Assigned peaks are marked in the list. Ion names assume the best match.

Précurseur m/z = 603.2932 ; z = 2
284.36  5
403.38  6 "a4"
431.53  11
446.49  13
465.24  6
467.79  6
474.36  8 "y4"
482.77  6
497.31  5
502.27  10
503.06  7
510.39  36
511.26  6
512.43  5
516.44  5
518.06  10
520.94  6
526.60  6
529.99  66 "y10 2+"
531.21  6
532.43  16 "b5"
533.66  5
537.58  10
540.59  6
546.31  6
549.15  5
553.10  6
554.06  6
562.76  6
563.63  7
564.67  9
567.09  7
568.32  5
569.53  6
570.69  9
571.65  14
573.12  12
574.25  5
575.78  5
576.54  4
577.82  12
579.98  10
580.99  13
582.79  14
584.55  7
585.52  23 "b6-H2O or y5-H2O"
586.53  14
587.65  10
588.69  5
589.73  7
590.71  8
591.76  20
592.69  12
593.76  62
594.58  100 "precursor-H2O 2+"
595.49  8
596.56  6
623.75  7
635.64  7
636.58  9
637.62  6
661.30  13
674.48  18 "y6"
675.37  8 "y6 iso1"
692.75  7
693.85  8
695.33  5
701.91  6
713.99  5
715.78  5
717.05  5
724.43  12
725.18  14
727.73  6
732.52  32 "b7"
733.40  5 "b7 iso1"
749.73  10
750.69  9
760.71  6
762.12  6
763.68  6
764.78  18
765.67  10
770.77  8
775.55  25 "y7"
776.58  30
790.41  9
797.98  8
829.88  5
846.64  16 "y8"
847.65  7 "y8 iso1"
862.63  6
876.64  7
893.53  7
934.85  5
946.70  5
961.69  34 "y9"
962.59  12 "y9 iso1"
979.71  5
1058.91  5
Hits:
1) FPDATAEELGR (prob. 0.99)
Intensity explained: 33%; Cleavages seen: 6 of 10; Precursor neutral mass: 1204.572 Da; Order taken from the database: A6-E7, E8-R11

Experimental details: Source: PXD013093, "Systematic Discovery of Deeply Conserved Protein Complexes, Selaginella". Sampled organism(s): Selaginella moellendorffii. Sample details: run type: fraction series; material: green tissue; extract: native protein extract, size exclusion chromatography; fraction: SEC fraction 04. The sample was digested using trypsin. The peptides were measured on Orbitrap Fusion Lumos. Fragment m/z values are accurate only to about 0.5.